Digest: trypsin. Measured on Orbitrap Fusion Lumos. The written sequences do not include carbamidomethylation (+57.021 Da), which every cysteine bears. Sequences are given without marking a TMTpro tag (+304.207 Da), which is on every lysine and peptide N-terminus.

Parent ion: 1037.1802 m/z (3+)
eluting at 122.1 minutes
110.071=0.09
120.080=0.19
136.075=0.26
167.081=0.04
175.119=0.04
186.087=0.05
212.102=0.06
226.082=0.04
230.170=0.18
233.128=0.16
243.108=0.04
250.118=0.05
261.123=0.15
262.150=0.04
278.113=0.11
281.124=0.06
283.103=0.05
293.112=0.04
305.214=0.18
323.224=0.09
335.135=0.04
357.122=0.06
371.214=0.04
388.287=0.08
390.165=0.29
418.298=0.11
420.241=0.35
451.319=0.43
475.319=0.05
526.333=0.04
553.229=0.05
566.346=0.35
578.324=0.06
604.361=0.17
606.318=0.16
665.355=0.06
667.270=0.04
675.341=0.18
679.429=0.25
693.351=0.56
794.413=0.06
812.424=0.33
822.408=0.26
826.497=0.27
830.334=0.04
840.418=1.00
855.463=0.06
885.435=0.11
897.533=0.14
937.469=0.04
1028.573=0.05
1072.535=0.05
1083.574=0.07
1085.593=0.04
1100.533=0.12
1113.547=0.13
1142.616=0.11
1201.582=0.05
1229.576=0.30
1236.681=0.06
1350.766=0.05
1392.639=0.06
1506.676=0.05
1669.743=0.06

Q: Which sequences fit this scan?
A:
* DWSFPYEYNYGLQGGMAFLDK (99%)

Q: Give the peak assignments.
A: 120.080 is imm F, 136.075 is imm Y, 186.087 is internal-QG, 233.128 is internal-PY-CO, 243.108 is internal-QGG, 250.118 is internal-YN-CO, 261.123 is internal-PY, 278.113 is internal-YN, 293.112 is internal-YE, 305.214 is intact tag, 335.135 is internal-NYG, 390.165 is internal-PYE, 420.241 is b1, 451.319 is y1, 553.229 is internal-PYEY, 566.346 is y2, 578.324 is a2, 606.318 is b2, 665.355 is a3, 667.270 is internal-PYEYN, 675.341 is b3-H2O, 679.429 is y3, 693.351 is b3, 812.424 is a4, 822.408 is b4-H2O, 826.497 is y4, 830.334 is internal-PYEYNY, 840.418 is b4, 897.533 is y5, 937.469 is b5, 1028.573 is y6, 1072.535 is a6, 1085.593 is y7, 1100.533 is b6, 1142.616 is y8, 1201.582 is a7, 1229.576 is b7, 1392.639 is b8, 1506.676 is b9, 1669.743 is b10

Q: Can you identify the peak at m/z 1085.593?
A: m/z 1085.593 is labelled y7, which refers to the last 7 residues (GMAFLDK), charge 1+.

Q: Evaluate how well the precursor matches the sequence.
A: Error in ppm: 0.0 (calculated m/z 1037.1802).

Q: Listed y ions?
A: y1, y2, y3, y4, y5, y6, y7 and y8.

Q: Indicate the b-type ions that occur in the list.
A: b1, b2, b3, b4, b5, b6, b7, b8, b9 and b10.